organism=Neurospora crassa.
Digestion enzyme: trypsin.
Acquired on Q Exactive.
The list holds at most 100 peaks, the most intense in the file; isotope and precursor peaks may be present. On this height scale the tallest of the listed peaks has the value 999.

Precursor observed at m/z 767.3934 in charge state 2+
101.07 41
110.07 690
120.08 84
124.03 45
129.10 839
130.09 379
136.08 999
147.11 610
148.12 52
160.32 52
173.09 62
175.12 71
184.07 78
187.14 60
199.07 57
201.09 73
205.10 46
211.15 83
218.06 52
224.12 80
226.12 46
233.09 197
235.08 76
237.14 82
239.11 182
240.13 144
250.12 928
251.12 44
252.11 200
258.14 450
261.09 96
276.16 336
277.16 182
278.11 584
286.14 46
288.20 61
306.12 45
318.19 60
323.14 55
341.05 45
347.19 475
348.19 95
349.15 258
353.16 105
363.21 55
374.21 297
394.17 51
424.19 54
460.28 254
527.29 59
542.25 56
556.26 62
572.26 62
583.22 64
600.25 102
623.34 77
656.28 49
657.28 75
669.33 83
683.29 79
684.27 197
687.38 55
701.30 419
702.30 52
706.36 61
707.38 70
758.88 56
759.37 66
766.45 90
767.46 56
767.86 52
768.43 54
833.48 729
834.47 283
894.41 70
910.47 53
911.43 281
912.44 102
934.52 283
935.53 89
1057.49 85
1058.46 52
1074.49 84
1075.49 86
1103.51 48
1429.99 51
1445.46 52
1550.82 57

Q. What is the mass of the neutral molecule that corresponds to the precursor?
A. 1532.772 Da, the result of (m/z minus 1.00728) times 2.

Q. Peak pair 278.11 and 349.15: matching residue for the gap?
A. The gap amounts to 71.04; the matching residue is alanine (A) at residue mass 71.04.

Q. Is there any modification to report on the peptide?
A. Negative.

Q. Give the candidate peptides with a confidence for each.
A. NYANHTPLYLAEK, 0.90

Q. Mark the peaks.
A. 136.08 is Y immonium; 250.12 is a2; 129.10 is y1-H2O; 833.48 is y7; 110.07 is H immonium; 147.11 is y1; 278.11 is b2; 347.19 is y3; 258.14 is y2-H2O; 701.30 is b6; 130.09 is y1-NH3; 276.16 is y2; 374.21 is int(PLY); 934.52 is y8; 349.15 is b3; 460.28 is y4; 252.11 is int(NH); 684.27 is b6-NH3; 239.11 is int(HT); 277.16 is int(LY); 353.16 is int(NHT); 600.25 is b5; 261.09 is b2-NH3; 348.19 is int(YLA); 935.53 is y8 iso1; 1075.49 is b9 iso1; 1074.49 is b9; 211.15 is int(PL); 224.12 is int(NH-CO); 683.29 is b6-H2O; 623.34 is y5; 201.09 is int(AE); 894.41 is b8-NH3; 583.22 is b5-NH3; 173.09 is int(AE-CO); 527.29 is y9-H2O(2+); 758.88 is prec-NH3(2+); 687.38 is int(PLYLAE); 424.19 is int(ANHT); 148.12 is y1 iso1; 702.30 is b6 iso1; 251.12 is a2 iso1

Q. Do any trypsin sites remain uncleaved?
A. Zero.

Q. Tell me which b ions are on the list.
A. b2, b3, b5, b6 and b9.

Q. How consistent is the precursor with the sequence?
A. Compared with the calculated m/z (767.3884), the error amounts to +6.5 ppm.

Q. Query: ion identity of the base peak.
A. You are looking at Y immonium at m/z 136.08, which corresponds to the immonium ion of tyrosine.